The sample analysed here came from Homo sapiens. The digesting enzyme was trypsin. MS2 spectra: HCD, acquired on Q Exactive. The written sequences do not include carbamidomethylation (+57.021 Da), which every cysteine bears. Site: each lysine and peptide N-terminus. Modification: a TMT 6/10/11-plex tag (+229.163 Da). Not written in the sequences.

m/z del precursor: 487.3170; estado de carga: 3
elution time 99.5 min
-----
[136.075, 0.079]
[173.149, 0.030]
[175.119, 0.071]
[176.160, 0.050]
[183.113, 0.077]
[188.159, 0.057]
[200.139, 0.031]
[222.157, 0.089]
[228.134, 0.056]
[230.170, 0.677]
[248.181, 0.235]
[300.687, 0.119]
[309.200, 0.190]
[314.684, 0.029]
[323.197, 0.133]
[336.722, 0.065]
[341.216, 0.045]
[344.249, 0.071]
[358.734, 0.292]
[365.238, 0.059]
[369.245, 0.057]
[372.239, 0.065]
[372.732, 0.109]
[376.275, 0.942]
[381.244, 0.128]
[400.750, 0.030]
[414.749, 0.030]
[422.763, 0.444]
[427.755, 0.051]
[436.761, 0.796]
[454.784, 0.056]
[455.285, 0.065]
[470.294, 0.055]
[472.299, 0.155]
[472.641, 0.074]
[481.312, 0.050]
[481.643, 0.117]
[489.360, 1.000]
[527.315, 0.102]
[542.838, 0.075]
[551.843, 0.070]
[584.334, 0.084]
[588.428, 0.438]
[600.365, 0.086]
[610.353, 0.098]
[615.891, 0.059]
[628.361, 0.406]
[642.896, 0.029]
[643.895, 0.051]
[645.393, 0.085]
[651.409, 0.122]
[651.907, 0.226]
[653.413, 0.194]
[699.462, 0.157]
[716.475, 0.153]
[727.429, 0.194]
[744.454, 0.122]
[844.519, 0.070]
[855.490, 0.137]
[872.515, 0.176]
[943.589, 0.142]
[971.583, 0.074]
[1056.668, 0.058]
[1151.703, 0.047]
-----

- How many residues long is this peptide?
  Its length is 9 residues.

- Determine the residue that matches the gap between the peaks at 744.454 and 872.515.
  The residue mass of glutamine (Q) is 128.059, which matches the gap of 128.061.

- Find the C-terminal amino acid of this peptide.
  Lysine, K.

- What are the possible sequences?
  - RTGTVQVLK - 0.99

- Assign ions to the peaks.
  200.14: internal VQ-28
228.13: internal VQ
230.17: intact tag
314.68: b4-17^2
323.20: b4^2
341.22: internal QVL
372.73: b5^2
376.28: y1
427.76: b6-18^2
436.76: b6^2
470.29: b2-17
481.31: parent-18^3
481.64: parent-17^3
489.36: y2
527.32: b3-17
542.84: b8^2
588.43: y3
628.36: b4-17
645.39: b4
699.46: y4-17
727.43: b5-17
744.45: b5
844.52: a6
855.49: b6-17
872.52: b6
943.59: a7
971.58: b7
1056.67: y8-18

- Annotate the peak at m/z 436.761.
  That's b6^2 at m/z 436.761, in other words the first 6 residues (RTGTVQ), charge 2+.